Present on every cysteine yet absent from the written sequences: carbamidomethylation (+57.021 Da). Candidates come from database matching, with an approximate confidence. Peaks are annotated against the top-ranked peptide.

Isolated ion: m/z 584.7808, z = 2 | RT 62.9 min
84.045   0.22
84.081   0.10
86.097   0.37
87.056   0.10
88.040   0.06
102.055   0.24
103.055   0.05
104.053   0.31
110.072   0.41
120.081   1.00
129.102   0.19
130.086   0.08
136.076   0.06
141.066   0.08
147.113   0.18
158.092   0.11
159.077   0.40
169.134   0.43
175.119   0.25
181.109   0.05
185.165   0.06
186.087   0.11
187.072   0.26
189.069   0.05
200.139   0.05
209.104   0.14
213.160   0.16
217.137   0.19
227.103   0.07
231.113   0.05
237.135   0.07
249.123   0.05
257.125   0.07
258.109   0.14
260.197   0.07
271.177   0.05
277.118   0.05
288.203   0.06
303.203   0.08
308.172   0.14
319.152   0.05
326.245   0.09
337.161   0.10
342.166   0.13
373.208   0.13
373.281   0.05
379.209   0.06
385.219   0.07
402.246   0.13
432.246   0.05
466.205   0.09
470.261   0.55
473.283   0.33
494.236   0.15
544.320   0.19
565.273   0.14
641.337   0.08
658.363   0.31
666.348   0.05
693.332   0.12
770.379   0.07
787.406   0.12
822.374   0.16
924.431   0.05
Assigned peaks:
mz,ion
147.113,y1
303.203,y3
432.246,y4
666.348,y6
924.431,y8
129.102,y1-H2O
130.086,y1-NH3
217.137,a2
84.045,E-H2O immonium
84.081,K-NH3 immonium
86.097,L/I immonium
102.055,E immonium
104.053,M immonium
120.081,F immonium
Putative IDs:
- LMEESFEGVK: 99%
Mods: none | Elemental formula: C51H81N11O18S | Calculated mass: 1167.5482 Da | Precursor error: -1.0 ppm | Intensity explained: 31% | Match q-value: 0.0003 | Protein: Type II NADH:quinone oxidoreductase (SAV0941, Q99VE0) | Position in protein: 270-279 | Organism: Staphylococcus aureus | Observed mass: 1167.547 Da | Order taken from the database: L1-M2, S5-F6, G8-V9

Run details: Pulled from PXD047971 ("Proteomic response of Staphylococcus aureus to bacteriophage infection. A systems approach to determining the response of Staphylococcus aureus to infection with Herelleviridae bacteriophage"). Sample: Staphylococcus aureus. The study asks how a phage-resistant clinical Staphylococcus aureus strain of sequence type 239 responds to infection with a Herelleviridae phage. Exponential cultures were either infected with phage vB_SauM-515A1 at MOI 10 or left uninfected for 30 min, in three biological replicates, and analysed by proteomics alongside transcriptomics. The proteins underwent trypsin digestion. Spectrometer: Q Exactive HF.